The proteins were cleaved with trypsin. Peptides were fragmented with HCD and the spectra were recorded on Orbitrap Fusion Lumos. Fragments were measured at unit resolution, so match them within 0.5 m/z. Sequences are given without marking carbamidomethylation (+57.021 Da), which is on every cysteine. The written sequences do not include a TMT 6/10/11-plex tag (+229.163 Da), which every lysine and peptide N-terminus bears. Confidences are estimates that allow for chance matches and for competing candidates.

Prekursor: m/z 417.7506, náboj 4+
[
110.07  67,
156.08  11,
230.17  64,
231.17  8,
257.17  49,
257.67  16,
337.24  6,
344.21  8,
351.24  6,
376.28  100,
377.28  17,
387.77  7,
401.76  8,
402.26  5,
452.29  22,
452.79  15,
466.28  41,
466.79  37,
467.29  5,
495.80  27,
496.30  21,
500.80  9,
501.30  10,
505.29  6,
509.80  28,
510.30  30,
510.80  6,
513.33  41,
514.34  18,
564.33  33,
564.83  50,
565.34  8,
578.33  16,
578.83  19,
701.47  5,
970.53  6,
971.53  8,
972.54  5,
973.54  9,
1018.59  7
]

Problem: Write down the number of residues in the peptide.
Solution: 11 amino acid residues.

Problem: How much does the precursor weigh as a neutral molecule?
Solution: The expression (m/z − 1.00728) × 4 evaluates to 1666.973 Da.

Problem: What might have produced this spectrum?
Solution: FMAAIEVITSK (99%)

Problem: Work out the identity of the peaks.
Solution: 376.28 (y1), 564.33 (y3), 1018.59 (y7), 510.30 (y7^2), 496.30 (b7^2), 500.80 (y7-H2O^2), 973.54 (b7-H2O)

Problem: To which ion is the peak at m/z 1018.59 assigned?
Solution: m/z: 1018.59 | Ion: y7 | Description: the last 7 residues (IEVITSK), charge 1+